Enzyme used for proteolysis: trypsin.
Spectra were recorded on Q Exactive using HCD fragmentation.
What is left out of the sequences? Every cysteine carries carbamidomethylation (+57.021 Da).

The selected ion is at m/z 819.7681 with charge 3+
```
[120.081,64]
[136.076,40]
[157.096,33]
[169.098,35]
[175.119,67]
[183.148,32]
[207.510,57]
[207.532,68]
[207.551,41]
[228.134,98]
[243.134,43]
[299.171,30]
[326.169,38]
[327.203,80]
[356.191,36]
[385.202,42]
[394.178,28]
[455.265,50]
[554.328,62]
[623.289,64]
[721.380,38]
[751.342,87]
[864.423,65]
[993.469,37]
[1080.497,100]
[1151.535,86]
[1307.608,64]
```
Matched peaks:
int(GV) 157.096
y1 175.119
int(VQ) 228.134
int(EL) 243.134
int(VQA) 299.171
int(PID) 326.169
b3 327.203
int(VQAG) 356.191
b5 455.265
b6 554.328
y5 623.289
y6 751.342
y7 864.423
y8 993.469
y9 1080.497
y10 1151.535
y12 1307.608
Likeliest peptide: VVQAGVVPIDTAGVASELQGSW(+3.99)NR
Estimated probability: 35%
Precursor neutral mass: 2456.282 Da